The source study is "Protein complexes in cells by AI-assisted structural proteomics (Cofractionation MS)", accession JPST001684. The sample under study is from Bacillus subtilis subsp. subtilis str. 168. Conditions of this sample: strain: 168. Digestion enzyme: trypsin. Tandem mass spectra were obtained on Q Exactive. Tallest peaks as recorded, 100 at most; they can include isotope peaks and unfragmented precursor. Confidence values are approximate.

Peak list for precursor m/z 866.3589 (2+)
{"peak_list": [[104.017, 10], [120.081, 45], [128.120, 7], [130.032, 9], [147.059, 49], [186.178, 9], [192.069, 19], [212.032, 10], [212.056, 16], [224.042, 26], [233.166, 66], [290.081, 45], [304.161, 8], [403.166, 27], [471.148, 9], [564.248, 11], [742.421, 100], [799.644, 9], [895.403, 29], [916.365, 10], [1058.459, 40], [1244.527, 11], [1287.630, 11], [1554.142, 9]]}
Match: SGNDNWYMLSMEER
Estimated confidence: probable, 90%
Calculated mass: 1730.7029 Da
Error: +0.2 ppm
Explained intensity: 18%
Bond coverage: 5 of 13
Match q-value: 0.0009
Observed mass: 1730.703 Da
Interpreted peaks:
304.161 y(2)
564.248 y(4)
895.403 y(7)
1058.459 y(8)
1244.527 y(9)
471.148 b(5)-NH3